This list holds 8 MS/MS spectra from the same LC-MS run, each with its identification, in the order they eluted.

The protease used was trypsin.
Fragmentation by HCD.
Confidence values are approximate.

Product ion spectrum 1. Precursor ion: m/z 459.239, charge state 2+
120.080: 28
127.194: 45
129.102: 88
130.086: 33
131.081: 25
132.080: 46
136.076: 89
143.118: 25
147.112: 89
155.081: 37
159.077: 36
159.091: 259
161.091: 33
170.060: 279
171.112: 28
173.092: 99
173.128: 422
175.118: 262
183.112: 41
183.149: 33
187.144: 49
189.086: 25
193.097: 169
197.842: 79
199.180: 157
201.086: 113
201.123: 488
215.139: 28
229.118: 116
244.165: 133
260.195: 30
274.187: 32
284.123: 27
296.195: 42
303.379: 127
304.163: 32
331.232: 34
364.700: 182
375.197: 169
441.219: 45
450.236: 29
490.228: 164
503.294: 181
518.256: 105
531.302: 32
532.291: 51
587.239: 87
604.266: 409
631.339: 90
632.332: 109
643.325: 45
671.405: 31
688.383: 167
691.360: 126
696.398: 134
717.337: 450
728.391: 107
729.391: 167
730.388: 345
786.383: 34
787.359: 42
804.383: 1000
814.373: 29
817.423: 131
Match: ISLNDAER (confident)
Modifications: none
Theoretical neutral mass: 916.4614 Da
Observed mass: 916.463 Da
Peak identities: 804.38 y7, 201.12 b2, 173.13 a2, 604.27 y5, 175.12 y1, 375.20 y3, 490.23 y4, 587.24 y5-NH3, 296.20 b3-H2O, 787.36 y7-NH3, 183.11 b2-H2O, 786.38 y7-H2O, 304.16 y2, 450.24 precursor-H2O^2

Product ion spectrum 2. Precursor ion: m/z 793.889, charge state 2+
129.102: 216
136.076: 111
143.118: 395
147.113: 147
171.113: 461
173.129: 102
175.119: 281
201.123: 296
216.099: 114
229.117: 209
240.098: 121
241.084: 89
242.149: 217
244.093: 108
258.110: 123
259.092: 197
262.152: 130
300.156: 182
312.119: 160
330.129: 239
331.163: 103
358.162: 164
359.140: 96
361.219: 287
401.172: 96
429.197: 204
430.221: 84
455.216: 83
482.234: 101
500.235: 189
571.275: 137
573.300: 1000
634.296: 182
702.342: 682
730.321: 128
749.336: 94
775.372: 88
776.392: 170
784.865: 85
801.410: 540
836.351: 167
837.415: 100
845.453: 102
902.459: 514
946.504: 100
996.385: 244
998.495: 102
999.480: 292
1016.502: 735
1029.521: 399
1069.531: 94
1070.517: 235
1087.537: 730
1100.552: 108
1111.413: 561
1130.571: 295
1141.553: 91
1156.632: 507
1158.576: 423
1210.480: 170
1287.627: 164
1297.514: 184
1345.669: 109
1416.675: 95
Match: EAVEAAGGLQDRADGK (probable); else VAEEANGKIDAANER (unlikely)
The fragments do not clearly separate these candidates.
Modifications: none
Theoretical neutral mass: 1585.7696 Da
Observed mass: 1585.763 Da
Peak identities, taking the likeliest candidate: 1016.50 y10, 1087.54 y11, 902.46 y8, 1158.58 y12, 999.48 y10-NH3, 1070.52 y11-NH3, 129.10 y1-H2O, 429.20 b4, 500.24 b5, 300.16 b3, 1287.63 y13, 147.11 y1, 571.28 b6, 244.09 int(ADG), 998.50 y10-H2O, 482.23 b5-H2O, 1069.53 y11-H2O, 1141.55 y12-NH3

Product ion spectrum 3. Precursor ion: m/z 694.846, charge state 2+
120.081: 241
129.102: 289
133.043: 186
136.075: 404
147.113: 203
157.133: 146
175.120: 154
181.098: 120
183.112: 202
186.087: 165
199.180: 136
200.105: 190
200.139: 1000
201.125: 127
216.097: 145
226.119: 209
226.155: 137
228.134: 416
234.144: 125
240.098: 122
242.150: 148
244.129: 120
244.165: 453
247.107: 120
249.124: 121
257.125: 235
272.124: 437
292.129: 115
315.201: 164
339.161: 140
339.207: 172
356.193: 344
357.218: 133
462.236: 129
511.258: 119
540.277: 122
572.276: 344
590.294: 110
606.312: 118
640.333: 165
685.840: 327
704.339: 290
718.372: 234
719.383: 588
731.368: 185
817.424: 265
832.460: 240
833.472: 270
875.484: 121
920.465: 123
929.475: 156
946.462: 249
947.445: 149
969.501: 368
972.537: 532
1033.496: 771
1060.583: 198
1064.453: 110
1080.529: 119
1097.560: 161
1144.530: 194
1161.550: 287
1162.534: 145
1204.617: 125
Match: QGAC(+57.02)PGVLTGDVSK (confident)
Modifications: carbamidomethylation on C4
Theoretical neutral mass: 1387.6766 Da
Observed mass: 1387.677 Da
Peak identities: 972.54 y10, 685.84 precursor-H2O^2, 129.10 y1-H2O, 257.13 b3, 147.11 y1, 133.04 C(cam) immonium, 186.09 b2, 315.20 y3-H2O, 234.14 y2, 240.10 b3-NH3, 875.48 y9, 606.31 y6

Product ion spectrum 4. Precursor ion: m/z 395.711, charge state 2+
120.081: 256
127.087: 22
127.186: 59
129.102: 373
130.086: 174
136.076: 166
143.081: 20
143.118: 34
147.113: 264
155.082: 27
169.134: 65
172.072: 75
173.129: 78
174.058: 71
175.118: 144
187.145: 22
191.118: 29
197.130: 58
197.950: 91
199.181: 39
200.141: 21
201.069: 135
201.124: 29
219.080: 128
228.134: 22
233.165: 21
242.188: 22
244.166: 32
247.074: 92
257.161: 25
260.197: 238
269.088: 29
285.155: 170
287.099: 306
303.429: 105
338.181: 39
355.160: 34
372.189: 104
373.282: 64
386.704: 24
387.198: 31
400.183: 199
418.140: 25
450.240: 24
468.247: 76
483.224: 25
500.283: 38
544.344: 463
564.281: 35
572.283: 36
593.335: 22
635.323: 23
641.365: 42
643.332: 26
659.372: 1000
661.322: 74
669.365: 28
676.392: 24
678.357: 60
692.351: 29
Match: MDGNLLK (confident)
Modifications: none
Theoretical neutral mass: 789.4055 Da
Observed mass: 789.407 Da
Peak identities: 659.37 y6, 544.34 y5, 129.10 y1-H2O, 287.10 int(DGN), 147.11 y1, 260.20 y2, 400.18 int(DGNL), 130.09 y1-NH3, 285.16 int(GNL), 219.08 a2, 247.07 b2, 172.07 int(GN), 373.28 y3, 641.37 y6-H2O, 244.17 y4^2, 387.20 precursor-NH3^2, 418.14 b4, 386.70 precursor-H2O^2, 228.13 int(NL), 242.19 y2-H2O, 200.14 int(NL-CO)

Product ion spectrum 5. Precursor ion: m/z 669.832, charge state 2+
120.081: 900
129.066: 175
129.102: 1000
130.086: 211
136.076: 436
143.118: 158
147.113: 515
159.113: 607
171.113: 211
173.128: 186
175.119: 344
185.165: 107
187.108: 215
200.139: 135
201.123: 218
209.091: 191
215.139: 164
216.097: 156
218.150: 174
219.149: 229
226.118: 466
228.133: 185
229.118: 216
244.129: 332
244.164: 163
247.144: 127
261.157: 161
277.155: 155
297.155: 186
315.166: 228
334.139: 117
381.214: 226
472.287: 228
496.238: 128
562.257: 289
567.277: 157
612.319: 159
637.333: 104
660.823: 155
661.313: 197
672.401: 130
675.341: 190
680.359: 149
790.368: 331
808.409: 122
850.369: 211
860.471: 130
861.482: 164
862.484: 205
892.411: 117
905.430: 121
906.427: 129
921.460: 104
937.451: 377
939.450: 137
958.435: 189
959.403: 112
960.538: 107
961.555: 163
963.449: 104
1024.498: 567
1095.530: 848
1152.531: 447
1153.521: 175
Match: DKASEQLADYAK (confident)
Modifications: none
Theoretical neutral mass: 1337.6463 Da
Observed mass: 1337.649 Da
Peak identities: 129.10 y1-H2O, 1095.53 y10, 1024.50 y9, 147.11 y1, 226.12 b2-H2O, 136.08 Y immonium, 937.45 y8, 244.13 b2, 315.17 b3, 381.21 y3, 201.12 y2-NH3, 130.09 y1-NH3, 661.31 precursor-NH3^2, 958.44 b9, 297.16 b3-H2O, 218.15 y2, 612.32 y11^2, 567.28 y5, 660.82 precursor-H2O^2, 680.36 y6, 200.14 y2-H2O, 496.24 y4, 808.41 y7

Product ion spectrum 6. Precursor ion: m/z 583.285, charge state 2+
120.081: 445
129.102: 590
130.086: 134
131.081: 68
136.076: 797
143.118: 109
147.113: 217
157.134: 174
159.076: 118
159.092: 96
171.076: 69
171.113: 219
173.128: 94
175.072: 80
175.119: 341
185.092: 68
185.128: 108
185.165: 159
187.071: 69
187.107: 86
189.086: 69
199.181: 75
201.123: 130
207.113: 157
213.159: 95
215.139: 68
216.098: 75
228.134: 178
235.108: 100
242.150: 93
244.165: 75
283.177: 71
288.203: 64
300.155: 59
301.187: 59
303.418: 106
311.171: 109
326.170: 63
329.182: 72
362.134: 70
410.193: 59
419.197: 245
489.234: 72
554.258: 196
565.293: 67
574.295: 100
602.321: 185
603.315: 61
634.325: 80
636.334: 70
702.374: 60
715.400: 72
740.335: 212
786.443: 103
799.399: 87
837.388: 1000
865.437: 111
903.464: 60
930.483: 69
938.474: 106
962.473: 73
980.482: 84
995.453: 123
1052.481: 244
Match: LGGTPWTYDR (confident)
Modifications: none
Theoretical neutral mass: 1164.5564 Da
Observed mass: 1164.555 Da
Peak identities: 837.39 y6, 136.08 Y immonium, 175.12 y1, 419.20 y6^2, 1052.48 y9, 171.11 b2, 740.34 y5, 554.26 y4, 228.13 b3, 995.45 y8, 159.08 int(GT), 143.12 a2, 311.17 b4-H2O, 159.09 W immonium, 216.10 int(GGT), 329.18 b4, 131.08 int(GT-CO), 410.19 y6-H2O^2, 301.19 a4

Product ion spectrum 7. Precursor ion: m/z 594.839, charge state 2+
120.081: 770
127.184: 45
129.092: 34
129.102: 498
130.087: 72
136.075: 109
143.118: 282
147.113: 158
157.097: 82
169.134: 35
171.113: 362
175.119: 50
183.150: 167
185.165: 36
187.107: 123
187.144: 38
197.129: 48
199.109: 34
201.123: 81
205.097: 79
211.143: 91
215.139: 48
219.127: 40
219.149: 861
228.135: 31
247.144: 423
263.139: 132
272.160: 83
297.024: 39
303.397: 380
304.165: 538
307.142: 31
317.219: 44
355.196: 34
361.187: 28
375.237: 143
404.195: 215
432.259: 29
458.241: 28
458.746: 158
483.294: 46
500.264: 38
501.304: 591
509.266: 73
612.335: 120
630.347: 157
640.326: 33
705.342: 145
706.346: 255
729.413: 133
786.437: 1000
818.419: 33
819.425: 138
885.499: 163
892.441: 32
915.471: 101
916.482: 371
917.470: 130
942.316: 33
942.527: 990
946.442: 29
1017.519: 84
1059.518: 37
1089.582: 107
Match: VFGVGVEPSGLK (confident)
Modifications: none
Theoretical neutral mass: 1187.6550 Da
Observed mass: 1187.663 Da
Peak identities: 786.44 y8, 942.53 y10, 219.15 a2, 120.08 F immonium, 501.30 y5, 304.17 b3, 129.10 y1-H2O, 247.14 b2, 885.50 y9, 147.11 y1, 630.35 y6, 729.41 y7, 612.34 y6-H2O, 157.10 int(GV), 205.10 int(FG), 130.09 y1-NH3, 483.29 y5-H2O, 317.22 y3, 355.20 int(PSGL), 361.19 int(FGVG)
Probably mixed in: AVTPLGPFPC(+57.02)K (2+), giving 171.11 b2, 272.16 b3, 307.14 y2, 404.20 y3, 705.34 y6, 818.42 y7, 915.47 y8

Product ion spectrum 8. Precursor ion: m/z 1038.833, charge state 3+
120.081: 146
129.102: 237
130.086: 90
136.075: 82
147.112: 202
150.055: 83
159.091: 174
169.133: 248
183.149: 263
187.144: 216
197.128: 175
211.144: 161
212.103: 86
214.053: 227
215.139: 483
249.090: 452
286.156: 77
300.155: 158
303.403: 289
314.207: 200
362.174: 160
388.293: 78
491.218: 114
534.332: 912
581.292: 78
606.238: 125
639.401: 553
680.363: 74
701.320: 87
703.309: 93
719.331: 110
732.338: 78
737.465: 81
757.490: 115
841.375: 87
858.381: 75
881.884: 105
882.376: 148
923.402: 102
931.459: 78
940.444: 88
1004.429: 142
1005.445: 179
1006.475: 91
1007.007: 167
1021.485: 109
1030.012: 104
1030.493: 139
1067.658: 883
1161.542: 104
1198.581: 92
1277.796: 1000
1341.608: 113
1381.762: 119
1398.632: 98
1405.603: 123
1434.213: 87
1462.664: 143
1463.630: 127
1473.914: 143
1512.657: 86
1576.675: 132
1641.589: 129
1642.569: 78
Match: TM(+15.99)LEDLGM(+15.99)DEDDDEPVPLPNVNAAILKK (probable)
Modifications: oxidation on M2 and oxidation on M8
Theoretical neutral mass: 3113.4784 Da
Observed mass: 3113.477 Da
Peak identities: 1277.80 y12, 534.33 y10^2, 1067.66 y10, 639.40 y12^2, 249.09 b2, 183.15 int(PL-CO), 169.13 int(PV-CO), 129.10 y1-H2O, 147.11 y1, 197.13 int(PV), 211.14 int(PL), 362.17 b3, 1473.91 y14, 1641.59 b14, 606.24 b5, 757.49 y7, 491.22 b4, 719.33 b6, 1198.58 y22^2, 130.09 y1-NH3, 701.32 b6-H2O, 212.10 int(PN), 737.47 y14^2, 388.29 y3